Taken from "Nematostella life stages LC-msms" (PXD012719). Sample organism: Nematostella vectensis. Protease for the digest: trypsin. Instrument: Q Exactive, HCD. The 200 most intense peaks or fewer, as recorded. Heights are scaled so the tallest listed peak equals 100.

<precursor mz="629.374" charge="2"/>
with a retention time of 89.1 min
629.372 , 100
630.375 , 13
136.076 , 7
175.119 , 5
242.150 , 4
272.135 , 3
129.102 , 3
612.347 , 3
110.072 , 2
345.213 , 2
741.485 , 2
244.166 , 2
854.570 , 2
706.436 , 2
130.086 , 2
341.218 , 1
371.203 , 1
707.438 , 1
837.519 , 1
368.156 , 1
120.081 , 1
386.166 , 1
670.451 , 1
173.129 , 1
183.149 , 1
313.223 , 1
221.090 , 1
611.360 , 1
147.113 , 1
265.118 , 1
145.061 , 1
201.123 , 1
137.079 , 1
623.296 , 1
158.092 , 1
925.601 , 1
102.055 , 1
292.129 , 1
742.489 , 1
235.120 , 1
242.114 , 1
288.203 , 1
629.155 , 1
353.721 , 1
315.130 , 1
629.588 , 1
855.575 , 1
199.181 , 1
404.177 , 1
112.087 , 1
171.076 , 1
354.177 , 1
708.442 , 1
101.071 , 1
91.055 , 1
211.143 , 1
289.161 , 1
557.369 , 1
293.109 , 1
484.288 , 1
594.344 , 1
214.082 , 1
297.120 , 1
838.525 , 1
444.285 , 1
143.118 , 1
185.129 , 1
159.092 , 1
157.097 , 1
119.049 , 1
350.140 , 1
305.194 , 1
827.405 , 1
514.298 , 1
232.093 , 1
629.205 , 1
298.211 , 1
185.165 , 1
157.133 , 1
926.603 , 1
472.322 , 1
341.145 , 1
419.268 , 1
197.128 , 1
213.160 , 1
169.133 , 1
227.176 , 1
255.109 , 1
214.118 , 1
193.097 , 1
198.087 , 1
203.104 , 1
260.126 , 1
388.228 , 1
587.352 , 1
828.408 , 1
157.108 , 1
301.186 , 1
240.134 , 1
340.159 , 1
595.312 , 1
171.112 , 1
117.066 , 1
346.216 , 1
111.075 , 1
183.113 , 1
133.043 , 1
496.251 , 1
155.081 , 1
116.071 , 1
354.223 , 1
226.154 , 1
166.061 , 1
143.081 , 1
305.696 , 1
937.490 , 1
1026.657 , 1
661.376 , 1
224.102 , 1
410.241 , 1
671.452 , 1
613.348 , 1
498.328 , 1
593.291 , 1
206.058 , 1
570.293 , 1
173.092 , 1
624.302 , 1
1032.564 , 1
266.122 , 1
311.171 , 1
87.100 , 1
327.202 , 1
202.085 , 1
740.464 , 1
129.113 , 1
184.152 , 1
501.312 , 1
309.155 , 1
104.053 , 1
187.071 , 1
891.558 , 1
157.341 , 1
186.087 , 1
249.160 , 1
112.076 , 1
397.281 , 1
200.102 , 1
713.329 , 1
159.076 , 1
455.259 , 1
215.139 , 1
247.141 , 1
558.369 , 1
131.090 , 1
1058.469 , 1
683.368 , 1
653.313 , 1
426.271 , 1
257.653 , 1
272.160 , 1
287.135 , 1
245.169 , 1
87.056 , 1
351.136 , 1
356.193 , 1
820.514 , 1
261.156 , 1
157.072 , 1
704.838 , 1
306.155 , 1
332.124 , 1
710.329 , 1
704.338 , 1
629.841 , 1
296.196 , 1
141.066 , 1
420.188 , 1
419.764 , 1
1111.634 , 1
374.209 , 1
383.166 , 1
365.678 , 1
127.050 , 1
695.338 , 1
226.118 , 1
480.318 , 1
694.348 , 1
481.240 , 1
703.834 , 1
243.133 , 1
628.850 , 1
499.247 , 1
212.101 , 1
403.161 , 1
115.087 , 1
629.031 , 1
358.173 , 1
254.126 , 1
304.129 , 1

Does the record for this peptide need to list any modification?
None.

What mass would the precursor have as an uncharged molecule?
Take the m/z, subtract 1.00728, multiply what remains by 2, and you get 1256.733 Da.

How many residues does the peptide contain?
The peptide has 13 residues.

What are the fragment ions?
147.113 -> y1 +K, 244.166 -> y2 +P, 345.213 -> y3 +T, 444.285 -> y4 +V, 557.369 -> y5 +L, 670.451 -> y6 +L, 741.485 -> y7 +A, 854.570 -> y8 +I, 925.601 -> y9 +A, 1026.657 -> y10 +T, 145.061 -> b2 +SG, 232.093 -> b3 +S, 404.177 -> b5 +TA, 1111.634 -> b12, 129.102 -> y1-H2O, 130.086 -> y1-NH3, 226.154 -> y2-H2O, 327.202 -> y3-H2O, 426.271 -> y4-H2O, 127.050 -> b2-H2O, 214.082 -> b3-H2O, 315.130 -> b4-H2O, 386.166 -> b5-H2O, 499.247 -> b6-H2O, 570.293 -> b7-H2O, 683.368 -> b8-H2O, 117.066 -> a2, 629.372 -> precursor²⁺, 242.114 -> int STA-H2O, 260.126 -> int STA, 298.211 -> int IAL, 397.281 -> int ALLV, 131.090 -> y1-NH3 M+1, 245.169 -> y2 M+1, 346.216 -> y3 M+1, 558.369 -> y5 M+1, 671.452 -> y6 M+1, 742.489 -> y7 M+1, 855.575 -> y8 M+1, 926.603 -> y9 M+1

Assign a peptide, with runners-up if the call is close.
SGSTAIALLVTPK
Probability correct: 0.99
Other candidates: n/a

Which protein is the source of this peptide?
PPM-type phosphatase domain-containing protein (NEMVEDRAFT_v1g213347, A7SJS2), residues 129 to 141.

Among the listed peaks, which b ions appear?
b2, b3, b5 and b12.

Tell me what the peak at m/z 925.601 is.
Ion y9 is the peak at m/z 925.601: the last 9 residues (AIALLVTPK), charge 1+.

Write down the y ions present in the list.
y1, y2, y3, y4, y5, y6, y7, y8, y9 and y10.